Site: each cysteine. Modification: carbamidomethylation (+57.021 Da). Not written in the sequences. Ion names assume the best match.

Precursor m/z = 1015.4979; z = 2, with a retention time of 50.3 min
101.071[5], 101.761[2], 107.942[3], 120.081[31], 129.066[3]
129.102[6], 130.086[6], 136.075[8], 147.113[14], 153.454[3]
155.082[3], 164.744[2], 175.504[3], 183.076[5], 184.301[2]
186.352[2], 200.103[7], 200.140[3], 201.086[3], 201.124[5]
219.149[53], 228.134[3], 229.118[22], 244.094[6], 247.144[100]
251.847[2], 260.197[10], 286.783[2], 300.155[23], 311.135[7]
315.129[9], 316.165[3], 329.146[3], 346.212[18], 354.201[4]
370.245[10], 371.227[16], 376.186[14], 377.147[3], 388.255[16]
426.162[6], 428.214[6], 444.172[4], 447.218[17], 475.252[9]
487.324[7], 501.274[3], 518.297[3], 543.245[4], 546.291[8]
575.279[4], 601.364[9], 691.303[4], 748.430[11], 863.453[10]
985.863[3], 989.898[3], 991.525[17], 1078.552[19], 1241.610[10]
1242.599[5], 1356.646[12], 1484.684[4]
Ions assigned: 147.11 (y1); 260.20 (y2); 388.26 (y3); 487.32 (y4); 601.36 (y5); 748.43 (y6); 863.45 (y7); 991.53 (y9); 1078.55 (y10); 1241.61 (y11); 1356.65 (y12); 1484.68 (y13); 247.14 (b2); 346.21 (b3); 475.25 (b4); 546.29 (b5); 129.10 (y1-18); 130.09 (y1-17); 370.25 (y3-18); 371.23 (y3-17); 219.15 (a2); 518.30 (a5); 129.07 (GA internal); 183.08 (EA-18 internal); 200.10 (AQ internal); 200.14 (VQ-28 internal); 201.09 (EA internal); 201.12 (VE-28 internal); 228.13 (VQ internal); 229.12 (VE internal); 244.09 (QD internal); 300.16 (VEA internal); 311.14 (EAQ-18 internal); 315.13 (AQD internal); 329.15 (EAQ internal); 376.19 (FVE internal); 377.15 (DFN internal); 428.21 (VEAQ internal); 444.17 (EAQD internal); 101.07 (Q immonium); 120.08 (F immonium); 136.08 (Y immonium)
Likeliest peptide: VFVEAQDYSGADFNVQIK
Probability correct: 0.99
Elemental formula: C92H136N22O30; Mass error: +1.0 ppm; Intensity explained: 87%; Bond coverage: 15 of 17; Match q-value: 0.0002; Taxon: Salmo salar; Neutral mass: 2028.981 Da; Order not shown by the fragments: V1-F2, G10-A11

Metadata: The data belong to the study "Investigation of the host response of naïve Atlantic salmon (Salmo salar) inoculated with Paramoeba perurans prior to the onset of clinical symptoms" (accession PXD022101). This one is from Salmo salar. Recorded for this sample: material: blood serum. Proteins were proteolysed with trypsin. Fragmentation by HCD; spectra measured on Q Exactive.